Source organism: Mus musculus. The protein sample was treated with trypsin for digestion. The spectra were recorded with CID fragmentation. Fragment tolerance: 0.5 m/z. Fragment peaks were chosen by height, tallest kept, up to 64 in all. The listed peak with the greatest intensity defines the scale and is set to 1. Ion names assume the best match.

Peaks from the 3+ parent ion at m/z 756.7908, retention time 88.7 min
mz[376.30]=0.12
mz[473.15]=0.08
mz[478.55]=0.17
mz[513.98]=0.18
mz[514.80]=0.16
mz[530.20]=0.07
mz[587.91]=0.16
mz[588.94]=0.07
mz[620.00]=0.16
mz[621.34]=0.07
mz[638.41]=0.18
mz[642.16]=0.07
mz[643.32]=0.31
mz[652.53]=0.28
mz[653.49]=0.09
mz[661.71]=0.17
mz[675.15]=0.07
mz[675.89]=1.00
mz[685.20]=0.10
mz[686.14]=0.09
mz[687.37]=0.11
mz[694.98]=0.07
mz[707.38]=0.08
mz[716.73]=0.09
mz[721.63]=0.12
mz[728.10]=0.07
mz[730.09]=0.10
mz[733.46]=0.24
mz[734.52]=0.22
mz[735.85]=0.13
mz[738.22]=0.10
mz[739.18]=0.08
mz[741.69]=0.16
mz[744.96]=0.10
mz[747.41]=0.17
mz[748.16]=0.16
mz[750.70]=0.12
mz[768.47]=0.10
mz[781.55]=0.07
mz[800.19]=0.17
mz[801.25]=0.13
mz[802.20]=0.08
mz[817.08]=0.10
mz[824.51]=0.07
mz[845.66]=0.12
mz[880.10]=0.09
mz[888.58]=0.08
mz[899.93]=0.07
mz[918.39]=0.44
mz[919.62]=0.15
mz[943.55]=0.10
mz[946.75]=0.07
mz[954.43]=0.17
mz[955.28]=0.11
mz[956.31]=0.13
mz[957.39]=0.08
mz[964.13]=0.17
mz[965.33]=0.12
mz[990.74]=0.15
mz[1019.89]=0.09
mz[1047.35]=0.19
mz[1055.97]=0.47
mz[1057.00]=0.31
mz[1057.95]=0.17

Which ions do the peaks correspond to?
mz,ion
675.89,b7 2+
918.39,y7
733.46,b4
638.41,y8 2+
954.43,y13 2+
376.30,y1
768.47,y10 2+
817.08,b11 2+
707.38,y4
694.98,y9 2+
781.55,b10 2+

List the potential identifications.
1. (+229.16)-MMQIFIK(+229.16)PGGAFIK(+229.16) (prob. 99%)

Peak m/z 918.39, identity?
The signal at m/z 918.39 is annotated y7: the last 7 residues (PGGAFIK), charge 1+.

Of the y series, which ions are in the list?
y1, y4, y7, y8, y9, y10 and y13.